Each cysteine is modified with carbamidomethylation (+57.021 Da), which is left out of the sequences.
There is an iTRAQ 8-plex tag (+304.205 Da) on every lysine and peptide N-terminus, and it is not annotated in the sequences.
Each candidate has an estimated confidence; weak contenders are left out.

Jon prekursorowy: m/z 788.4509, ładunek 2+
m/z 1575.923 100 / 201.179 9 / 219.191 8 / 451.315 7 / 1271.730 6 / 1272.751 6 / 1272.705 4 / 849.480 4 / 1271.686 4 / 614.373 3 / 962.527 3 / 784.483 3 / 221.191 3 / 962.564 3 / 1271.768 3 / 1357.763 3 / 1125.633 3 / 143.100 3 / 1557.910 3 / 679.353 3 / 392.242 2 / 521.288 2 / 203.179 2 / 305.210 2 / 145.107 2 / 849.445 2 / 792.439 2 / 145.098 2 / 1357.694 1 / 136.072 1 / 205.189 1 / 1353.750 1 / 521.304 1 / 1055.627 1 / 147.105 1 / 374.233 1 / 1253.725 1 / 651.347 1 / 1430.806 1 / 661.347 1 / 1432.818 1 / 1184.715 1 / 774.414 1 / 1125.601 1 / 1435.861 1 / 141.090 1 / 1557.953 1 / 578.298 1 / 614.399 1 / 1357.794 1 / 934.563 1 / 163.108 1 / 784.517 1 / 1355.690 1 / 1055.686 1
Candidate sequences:
#1 SEGTLGLYK (probable)
Calculated monoisotopic mass: 1574.9129 Da | Precursor error: -16.3 ppm | Explained intensity: 16% | Bonds covered: 8 of 8 | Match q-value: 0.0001 | Protein match: Uncharacterized protein (Ahy_B06g084556, A0A444YS80) | Position in protein: 217-225 | Residues the ladder does not order: none
Ions assigned: 451.315 is y1, 614.373 is y2, 784.483 is y4, 962.564 is b7, 679.353 is b4, 392.242 is b1, 521.288 is b2, 305.210 is whole tag, 849.445 is b6, 792.439 is b5, 136.072 is imm(Y), 1055.627 is y7, 661.347 is b4-H2O, 774.414 is b5-H2O, 1125.601 is b8, 578.298 is b3

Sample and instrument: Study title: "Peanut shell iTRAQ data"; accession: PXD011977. Source species: Arachis hypogaea. Sample conditions: run type: fraction series; material: shell; extract: high-pH reversed-phase peptide fraction; itraq channels: mixed treatment conditions. Cleaved with trypsin. Mass spectrometer used: TripleTOF 5600.